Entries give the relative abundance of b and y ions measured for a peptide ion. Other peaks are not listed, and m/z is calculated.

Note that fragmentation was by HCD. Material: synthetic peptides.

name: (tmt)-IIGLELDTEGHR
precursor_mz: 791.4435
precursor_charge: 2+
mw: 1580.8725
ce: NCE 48
msms:
  - [175.119, 999, "y1"]
  - [312.178, 140, "y2"]
  - [343.254, 959, "b1"]
  - [369.199, 519, "y3"]
  - [456.338, 300, "b2"]
  - [498.242, 90, "y4"]
  - [513.360, 340, "b3"]
  - [599.290, 430, "y5"]
  - [626.444, 170, "b4"]
  - [714.317, 50, "y6"]
  - [755.486, 170, "b5"]
  - [827.401, 50, "y7"]
  - [983.597, 90, "b7"]
  - [1126.549, 40, "y10"]
  - [1239.633, 40, "y11"]

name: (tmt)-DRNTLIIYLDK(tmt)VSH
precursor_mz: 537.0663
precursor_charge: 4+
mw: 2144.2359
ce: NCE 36
msms:
  - [156.077, 999, "y1"]
  - [243.109, 364, "y2"]
  - [251.153, 24, "b2++"]
  - [308.174, 24, "b3++"]
  - [342.177, 47, "y3"]
  - [345.197, 35, "b1"]
  - [350.221, 59, "y4++"]
  - [358.698, 35, "b4++"]
  - [407.735, 24, "y5++"]
  - [415.240, 71, "b5++"]
  - [464.277, 12, "y6++"]
  - [471.782, 306, "b6++"]
  - [528.324, 470, "b7++"]
  - [545.808, 35, "y7++"]
  - [602.029, 858, "b11+++"]
  - [602.350, 811, "y8++"]
  - [609.856, 329, "b8++"]
  - [635.052, 411, "b12+++"]
  - [658.892, 24, "y9++"]
  - [664.063, 435, "b13+++"]
  - [666.398, 82, "b9++"]
  - [699.435, 47, "y4"]
  - [723.911, 235, "b10++"]
  - [814.462, 35, "y5"]
  - [829.473, 35, "b5"]
  - [902.540, 24, "b11++"]
  - [927.546, 24, "y6"]
  - [942.557, 47, "b6"]
  - [1055.641, 35, "b7"]
  - [1218.704, 12, "b8"]

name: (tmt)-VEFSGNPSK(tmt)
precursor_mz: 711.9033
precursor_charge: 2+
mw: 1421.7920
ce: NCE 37
msms:
  - [329.239, 500, "b1"]
  - [376.276, 420, "y1"]
  - [458.281, 619, "b2"]
  - [463.308, 70, "y2"]
  - [560.361, 999, "y3"]
  - [605.350, 220, "b3"]
  - [674.403, 110, "y4"]
  - [692.382, 200, "b4"]
  - [731.425, 250, "y5"]
  - [749.403, 160, "b5"]
  - [818.457, 280, "y6"]
  - [863.446, 589, "b6"]
  - [965.525, 220, "y7"]
  - [1094.568, 250, "y8"]

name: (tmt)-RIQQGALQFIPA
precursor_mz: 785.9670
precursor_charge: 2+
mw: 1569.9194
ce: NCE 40
msms:
  - [187.108, 709, "y2"]
  - [300.192, 10, "y3"]
  - [386.271, 60, "b1"]
  - [442.269, 270, "b6++"]
  - [498.811, 350, "b7++"]
  - [562.841, 999, "b8++"]
  - [627.414, 20, "b3"]
  - [636.375, 110, "b9++"]
  - [755.473, 10, "b4"]
  - [812.494, 20, "b5"]
  - [883.531, 100, "b6"]
  - [996.615, 170, "b7"]
  - [1124.674, 180, "b8"]
  - [1271.742, 80, "b9"]

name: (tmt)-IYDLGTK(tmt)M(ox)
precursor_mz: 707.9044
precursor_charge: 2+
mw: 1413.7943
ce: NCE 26
msms:
  - [166.053, 110, "y1"]
  - [343.254, 400, "b1"]
  - [506.318, 180, "b2"]
  - [523.311, 100, "y2"]
  - [621.345, 999, "b3"]
  - [625.381, 360, "b7++"]
  - [681.380, 190, "y4"]
  - [734.429, 200, "b4"]
  - [791.450, 80, "b5"]
  - [794.464, 619, "y5"]
  - [892.498, 70, "b6"]
  - [909.491, 170, "y6"]
  - [1072.555, 370, "y7"]

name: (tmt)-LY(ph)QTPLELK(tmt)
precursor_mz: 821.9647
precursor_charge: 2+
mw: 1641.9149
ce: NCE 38
msms:
  - [343.254, 999, "b1"]
  - [376.276, 729, "y1"]
  - [489.360, 559, "y2"]
  - [586.284, 200, "b2"]
  - [618.402, 240, "y3"]
  - [714.343, 300, "b3"]
  - [731.486, 40, "y4"]
  - [815.390, 270, "b4"]
  - [828.539, 679, "y5"]
  - [912.443, 30, "b5"]
  - [929.587, 140, "y6"]
  - [1025.527, 90, "b6"]
  - [1057.646, 60, "y7"]
  - [1154.570, 160, "b7"]
  - [1267.654, 60, "b8"]
  - [1300.675, 40, "y8"]

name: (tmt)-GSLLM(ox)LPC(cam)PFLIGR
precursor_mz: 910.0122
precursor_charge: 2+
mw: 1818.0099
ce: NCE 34
msms:
  - [175.119, 350, "y1"]
  - [232.140, 190, "y2"]
  - [287.192, 210, "b1"]
  - [345.224, 160, "y3"]
  - [374.224, 420, "b2"]
  - [458.309, 120, "y4"]
  - [487.308, 749, "b3"]
  - [600.392, 759, "b4"]
  - [702.430, 190, "y6"]
  - [747.427, 360, "b5"]
  - [860.511, 430, "b6"]
  - [862.460, 90, "y7"]
  - [959.513, 999, "y8"]
  - [1072.597, 400, "y9"]
  - [1117.595, 230, "b8"]